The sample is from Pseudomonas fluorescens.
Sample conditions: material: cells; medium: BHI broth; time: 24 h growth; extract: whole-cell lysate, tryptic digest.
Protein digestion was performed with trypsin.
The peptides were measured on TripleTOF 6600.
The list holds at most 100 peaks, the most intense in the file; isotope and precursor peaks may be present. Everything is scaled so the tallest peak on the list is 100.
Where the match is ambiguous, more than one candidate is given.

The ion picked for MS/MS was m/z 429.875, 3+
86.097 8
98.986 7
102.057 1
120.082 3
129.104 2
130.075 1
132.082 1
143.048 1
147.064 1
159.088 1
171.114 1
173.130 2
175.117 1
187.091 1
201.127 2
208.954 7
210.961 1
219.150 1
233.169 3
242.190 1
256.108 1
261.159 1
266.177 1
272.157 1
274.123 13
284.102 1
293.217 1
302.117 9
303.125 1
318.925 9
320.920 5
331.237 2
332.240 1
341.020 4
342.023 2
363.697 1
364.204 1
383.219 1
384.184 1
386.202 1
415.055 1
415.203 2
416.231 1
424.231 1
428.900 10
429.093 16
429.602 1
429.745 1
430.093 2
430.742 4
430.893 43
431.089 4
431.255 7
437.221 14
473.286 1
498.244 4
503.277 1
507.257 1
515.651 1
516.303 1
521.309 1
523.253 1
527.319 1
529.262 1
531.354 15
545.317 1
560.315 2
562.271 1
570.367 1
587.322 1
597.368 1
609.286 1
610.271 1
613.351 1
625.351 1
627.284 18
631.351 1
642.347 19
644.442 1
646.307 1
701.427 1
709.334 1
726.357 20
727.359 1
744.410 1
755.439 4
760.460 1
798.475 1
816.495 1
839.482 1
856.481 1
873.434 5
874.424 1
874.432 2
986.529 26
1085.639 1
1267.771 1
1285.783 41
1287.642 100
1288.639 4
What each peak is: y3+ +HAR = 383.22, y4+ +D = 498.24, y5+ +E = 627.28, y6+ +V = 726.36, y7+ +F = 873.43, y7++ = 437.22, y8+ +L = 986.53, b2+ +DW = 302.12, b3+ +L = 415.20, b4+ +F = 562.27, y5-H2O+ = 609.29, y5-NH3+ = 610.27, y6-NH3+ = 709.33, b2-H2O+ = 284.10, a2+ = 274.12, imm L/I = 86.10, imm E = 102.06, imm F = 120.08, y6+ 13C = 727.36, y7+ 13C = 874.43
Peptide: DWLFVEDHAR (confidence 99%)
Formula: C59H82N16O17
Explained intensity: 27%
Backbone bonds with an ion: 6 of 9
Measured neutral mass: 1286.603 Da
Order not shown by the fragments: D1-W2, H8-R10